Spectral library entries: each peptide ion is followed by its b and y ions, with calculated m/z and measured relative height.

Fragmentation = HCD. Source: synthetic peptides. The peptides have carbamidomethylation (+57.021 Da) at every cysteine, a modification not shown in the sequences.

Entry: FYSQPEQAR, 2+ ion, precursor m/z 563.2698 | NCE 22
- 175.119 = 2 [y1]
- 246.156 = 3 [y2]
- 300.659 = 4 [y5++]
- 311.139 = 44 [b2]
- 364.688 = 3 [y6++]
- 374.215 = 2 [y3]
- 398.171 = 10 [b3]
- 408.204 = 10 [y7++]
- 489.736 = 7 [y8++]
- 503.257 = 2 [y4]
- 526.230 = 15 [b4]
- 600.310 = 100 [y5]
- 623.282 = 1 [b5]
- 728.369 = 11 [y6]
- 752.325 = 1 [b6]
- 815.401 = 74 [y7]
- 880.384 = 1 [b7]
- 951.421 = 1 [b8]
- 978.464 = 3 [y8]

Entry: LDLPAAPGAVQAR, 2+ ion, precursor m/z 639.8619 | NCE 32
- 175.119 = 2 [y1]
- 229.118 = 12 [b2]
- 246.156 = 1 [y2]
- 342.202 = 3 [b3]
- 349.701 = 13 [y7++]
- 374.215 = 2 [y3]
- 385.219 = 8 [y8++]
- 439.255 = 1 [b4]
- 469.264 = 23 [y10++]
- 473.283 = 2 [y4]
- 510.292 = 2 [b5]
- 525.806 = 4 [y11++]
- 544.320 = 1 [y5]
- 581.329 = 3 [b6]
- 601.342 = 5 [y6]
- 698.394 = 100 [y7]
- 769.432 = 21 [y8]
- 840.469 = 18 [y9]
- 937.521 = 45 [y10]
- 1050.605 = 1 [y11]
- 1165.632 = 1 [y12]

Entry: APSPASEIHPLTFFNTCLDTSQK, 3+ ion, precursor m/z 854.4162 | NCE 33
- 147.113 = 37 [y1]
- 169.097 = 34 [b2]
- 256.129 = 21 [b3]
- 275.171 = 20 [y2]
- 353.182 = 20 [b4]
- 362.203 = 50 [y3]
- 463.251 = 100 [y4]
- 511.251 = 5 [b6]
- 578.278 = 56 [y5]
- 691.362 = 36 [y6]
- 836.406 = 41 [y14++]
- 851.393 = 72 [y7]
- 904.935 = 13 [y15++]
- 952.440 = 64 [y8]
- 1066.483 = 91 [y9]
- 1069.515 = 14 [y18++]
- 1105.033 = 13 [y19++]
- 1153.560 = 82 [y20++]
- 1213.552 = 62 [y10]
- 1360.620 = 51 [y11]
- 1461.668 = 66 [y12]
- 1574.752 = 8 [y13]
- 1671.805 = 44 [y14]

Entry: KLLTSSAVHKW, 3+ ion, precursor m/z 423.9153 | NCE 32
- 205.097 = 24 [y1]
- 235.629 = 24 [y3++]
- 242.186 = 8 [b2]
- 272.179 = 2 [b5++]
- 285.163 = 20 [y4++]
- 320.682 = 8 [y5++]
- 333.192 = 64 [y2]
- 355.270 = 16 [b3]
- 364.198 = 13 [y6++]
- 407.714 = 12 [y7++]
- 456.318 = 9 [b4]
- 458.238 = 21 [y8++]
- 470.251 = 100 [y3]
- 514.780 = 12 [y9++]
- 543.350 = 12 [b5]
- 569.319 = 30 [y4]
- 571.322 = 7 [y10++]
- 630.382 = 16 [b6]
- 640.357 = 28 [y5]
- 701.419 = 17 [b7]
- 727.389 = 27 [y6]
- 800.488 = 3 [b8]
- 814.421 = 47 [y7]
- 915.468 = 43 [y8]
- 937.547 = 3 [b9]
- 1028.552 = 5 [y9]

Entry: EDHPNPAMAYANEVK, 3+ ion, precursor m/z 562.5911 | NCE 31
- 147.113 = 6 [y1]
- 246.181 = 11 [y2]
- 297.119 = 9 [b5++]
- 345.646 = 13 [b6++]
- 362.187 = 3 [y6++]
- 375.224 = 3 [y3]
- 381.164 = 12 [b7++]
- 382.136 = 10 [b3]
- 446.685 = 3 [b8++]
- 479.188 = 3 [b4]
- 482.203 = 3 [b9++]
- 489.267 = 16 [y4]
- 560.304 = 40 [y5]
- 593.231 = 100 [b5]
- 690.284 = 5 [b6]
- 723.367 = 54 [y6]
- 761.321 = 56 [b7]
- 794.404 = 52 [y7]
- 892.362 = 22 [b8]
- 925.445 = 48 [y8]
- 963.399 = 15 [b9]
- 996.482 = 1 [y9]
- 1126.462 = 1 [b10]

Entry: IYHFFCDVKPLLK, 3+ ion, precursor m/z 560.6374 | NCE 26
- 147.113 = 11 [y1]
- 260.197 = 3 [y2]
- 277.155 = 10 [b2]
- 299.718 = 1 [y5++]
- 349.252 = 25 [y6++]
- 406.766 = 1 [y7++]
- 414.214 = 18 [b3]
- 434.694 = 1 [b6++]
- 470.334 = 20 [y4]
- 486.781 = 4 [y8++]
- 492.208 = 3 [b7++]
- 541.742 = 1 [b8++]
- 560.315 = 20 [y9++]
- 598.429 = 7 [y5]
- 605.789 = 1 [b9++]
- 633.849 = 42 [y10++]
- 654.316 = 1 [b10++]
- 697.497 = 3 [y6]
- 702.379 = 100 [y11++]
- 708.350 = 3 [b5]
- 710.858 = 7 [b11++]
- 767.400 = 13 [b12++]
- 783.911 = 21 [y12++]
- 812.524 = 3 [y7]
- 868.381 = 1 [b6]
- 972.555 = 3 [y8]
- 983.408 = 15 [b7]
- 1082.476 = 7 [b8]
- 1119.623 = 4 [y9]
- 1210.571 = 2 [b9]
- 1266.692 = 2 [y10]

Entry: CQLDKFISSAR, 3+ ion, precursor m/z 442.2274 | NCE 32
- 175.119 = 21 [y1]
- 210.614 = 1 [y4++]
- 246.156 = 7 [y2]
- 267.156 = 1 [y5++]
- 289.096 = 20 [b2]
- 333.188 = 15 [y3]
- 396.689 = 2 [b6++]
- 402.181 = 6 [b3]
- 404.737 = 7 [y7++]
- 420.220 = 100 [y4]
- 462.251 = 4 [y8++]
- 517.208 = 6 [b4]
- 518.793 = 4 [y9++]
- 533.304 = 43 [y5]
- 582.822 = 1 [y10++]
- 645.302 = 3 [b5]
- 680.373 = 23 [y6]
- 792.371 = 6 [b6]
- 808.468 = 2 [y7]
- 923.495 = 3 [y8]

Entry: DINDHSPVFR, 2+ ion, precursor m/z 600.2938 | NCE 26
- 175.119 = 14 [y1]
- 229.118 = 20 [b2]
- 322.187 = 6 [y2]
- 343.161 = 7 [b3]
- 371.703 = 28 [y6++]
- 421.256 = 2 [y3]
- 429.217 = 13 [y7++]
- 458.188 = 9 [b4]
- 486.238 = 100 [y8++]
- 518.309 = 45 [y4]
- 542.780 = 50 [y9++]
- 595.247 = 24 [b5]
- 605.341 = 63 [y5]
- 682.279 = 21 [b6]
- 742.399 = 30 [y6]
- 779.332 = 1 [b7]
- 857.426 = 17 [y7]
- 878.400 = 5 [b8]
- 971.469 = 23 [y8]
- 1025.469 = 5 [b9]

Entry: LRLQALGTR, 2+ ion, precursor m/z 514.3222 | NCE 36
- 175.119 = 100 [y1]
- 270.192 = 13 [b2]
- 333.188 = 5 [y3]
- 446.272 = 14 [y4]
- 457.780 = 4 [y8++]
- 517.309 = 32 [y5]
- 582.372 = 21 [b5]
- 645.368 = 28 [y6]
- 695.456 = 19 [b6]
- 752.478 = 20 [b7]
- 758.452 = 77 [y7]
- 853.525 = 18 [b8]

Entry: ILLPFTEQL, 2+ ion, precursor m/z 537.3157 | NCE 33
- 132.102 = 42 [y1]
- 227.175 = 100 [b2]
- 260.160 = 14 [y2]
- 734.372 = 21 [y6]
- 847.456 = 9 [y7]

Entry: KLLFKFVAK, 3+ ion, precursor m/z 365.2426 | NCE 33
- 147.113 = 79 [y1]
- 159.113 = 2 [y3++]
- 218.150 = 100 [y2]
- 232.647 = 3 [y4++]
- 242.186 = 7 [b2]
- 317.218 = 46 [y3]
- 355.270 = 12 [b3]
- 370.229 = 3 [y6++]
- 389.255 = 8 [b6++]
- 426.771 = 6 [y7++]
- 464.287 = 54 [y4]
- 483.313 = 2 [y8++]
- 502.339 = 13 [b4]
- 592.382 = 24 [y5]
- 630.434 = 4 [b5]
- 739.450 = 25 [y6]
- 852.534 = 6 [y7]

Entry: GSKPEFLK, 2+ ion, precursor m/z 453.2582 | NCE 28
- 145.061 = 5 [b2]
- 147.113 = 33 [y1]
- 260.197 = 6 [y2]
- 273.156 = 2 [b3]
- 317.184 = 2 [y5++]
- 381.231 = 21 [y6++]
- 407.265 = 7 [y3]
- 424.747 = 5 [y7++]
- 499.251 = 4 [b5]
- 536.308 = 2 [y4]
- 633.361 = 100 [y5]
- 646.320 = 9 [b6]
- 759.404 = 10 [b7]
- 761.456 = 7 [y6]

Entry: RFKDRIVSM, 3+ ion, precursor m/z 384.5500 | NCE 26
- 150.058 = 52 [y1]
- 237.090 = 30 [y2]
- 274.153 = 3 [b4++]
- 352.204 = 15 [b5++]
- 408.746 = 16 [b6++]
- 458.280 = 73 [b7++]
- 501.796 = 100 [b8++]
- 547.299 = 4 [b4]
- 720.371 = 2 [y6]